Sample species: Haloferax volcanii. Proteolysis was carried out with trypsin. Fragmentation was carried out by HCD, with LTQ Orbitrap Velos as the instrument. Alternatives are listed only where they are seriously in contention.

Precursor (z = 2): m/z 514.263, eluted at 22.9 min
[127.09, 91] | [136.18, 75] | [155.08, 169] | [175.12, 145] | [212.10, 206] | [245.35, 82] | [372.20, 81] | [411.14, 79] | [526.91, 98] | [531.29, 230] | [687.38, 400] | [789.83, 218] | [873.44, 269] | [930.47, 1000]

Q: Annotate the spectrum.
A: {"930.47": "y(10)", "687.38": "y(7)", "873.44": "y(9)", "531.29": "y(5)", "212.10": "b(3)", "155.08": "b(2)", "175.12": "y(1)", "127.09": "a(2)"}

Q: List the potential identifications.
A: PGGEGVGVAER, probability 99%

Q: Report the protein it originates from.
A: NUDIX domain-containing protein (JK351_12485, A0A8T5C3S2), residues 267 to 277 (shared; other genes: 3).

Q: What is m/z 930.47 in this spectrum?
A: Peak at m/z 930.47, assigned y(10): the last 10 residues (GGEGVGVAER), charge 1+.